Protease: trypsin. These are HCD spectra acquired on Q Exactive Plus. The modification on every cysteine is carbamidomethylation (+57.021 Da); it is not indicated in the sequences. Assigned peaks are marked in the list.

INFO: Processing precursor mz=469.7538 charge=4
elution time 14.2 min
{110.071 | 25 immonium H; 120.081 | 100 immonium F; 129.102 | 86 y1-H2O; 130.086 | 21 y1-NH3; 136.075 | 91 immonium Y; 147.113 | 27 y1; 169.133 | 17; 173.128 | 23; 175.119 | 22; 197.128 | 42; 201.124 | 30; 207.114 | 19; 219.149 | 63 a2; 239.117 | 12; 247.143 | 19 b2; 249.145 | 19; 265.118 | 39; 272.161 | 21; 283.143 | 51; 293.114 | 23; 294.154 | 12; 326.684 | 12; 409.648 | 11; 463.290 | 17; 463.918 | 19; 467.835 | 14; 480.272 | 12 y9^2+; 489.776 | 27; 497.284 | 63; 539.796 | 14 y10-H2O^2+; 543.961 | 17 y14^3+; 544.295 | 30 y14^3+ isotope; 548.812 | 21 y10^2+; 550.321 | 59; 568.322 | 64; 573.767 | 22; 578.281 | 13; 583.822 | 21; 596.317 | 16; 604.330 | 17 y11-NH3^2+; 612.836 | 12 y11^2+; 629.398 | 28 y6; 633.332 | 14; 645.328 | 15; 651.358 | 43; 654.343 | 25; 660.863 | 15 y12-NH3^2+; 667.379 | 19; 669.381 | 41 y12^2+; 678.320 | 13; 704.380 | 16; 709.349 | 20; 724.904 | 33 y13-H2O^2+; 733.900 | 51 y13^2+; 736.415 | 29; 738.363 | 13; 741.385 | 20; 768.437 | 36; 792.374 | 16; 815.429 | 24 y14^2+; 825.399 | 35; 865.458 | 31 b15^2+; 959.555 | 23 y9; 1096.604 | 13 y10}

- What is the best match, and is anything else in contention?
  * VFYELQHSDKPVGTKK (confidence 99%)

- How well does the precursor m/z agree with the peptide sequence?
  The computed m/z is 469.7545; the error is therefore -1.6 ppm.

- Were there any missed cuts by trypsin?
  1 left uncut: after K15.